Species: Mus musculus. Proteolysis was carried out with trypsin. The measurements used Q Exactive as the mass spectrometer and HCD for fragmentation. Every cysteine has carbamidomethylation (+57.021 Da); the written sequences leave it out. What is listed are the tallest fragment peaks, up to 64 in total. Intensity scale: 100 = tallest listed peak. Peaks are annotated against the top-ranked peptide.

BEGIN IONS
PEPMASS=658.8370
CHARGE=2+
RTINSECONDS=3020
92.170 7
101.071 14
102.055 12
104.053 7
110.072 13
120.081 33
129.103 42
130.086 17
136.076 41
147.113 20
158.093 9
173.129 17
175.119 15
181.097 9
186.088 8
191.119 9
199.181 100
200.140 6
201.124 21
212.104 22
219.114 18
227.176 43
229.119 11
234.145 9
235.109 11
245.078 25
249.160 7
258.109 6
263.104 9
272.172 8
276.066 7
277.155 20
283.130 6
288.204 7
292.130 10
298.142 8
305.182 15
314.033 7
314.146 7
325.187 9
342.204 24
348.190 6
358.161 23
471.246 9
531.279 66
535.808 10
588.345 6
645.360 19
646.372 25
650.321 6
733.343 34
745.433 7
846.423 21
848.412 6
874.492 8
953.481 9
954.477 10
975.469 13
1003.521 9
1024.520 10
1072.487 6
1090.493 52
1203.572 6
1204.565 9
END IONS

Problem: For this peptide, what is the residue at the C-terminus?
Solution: That is lysine (K).

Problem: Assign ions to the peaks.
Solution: y1 +K at 147.113, y2 +S at 234.145, y3 +A at 305.182, y5 +PE at 531.279, y7 +SD at 733.343, y8 +L at 846.423, y9 +E at 975.469, y10 +D at 1090.493, y11 +L at 1203.572, b2 +LL at 227.176, b3 +D at 342.204, b4 +E at 471.246, y1-H2O at 129.103, y1-NH3 at 130.086, y10-H2O at 1072.487, a2 at 199.181, precursor-NH3++ at 650.321, int LS-CO at 173.129, int LS at 201.124, int LD at 229.119, int DE at 245.078, int PEA at 298.142, int LDE at 358.161, Imm-E at 102.055

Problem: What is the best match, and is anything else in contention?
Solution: LLDELSDPEASK, 0.99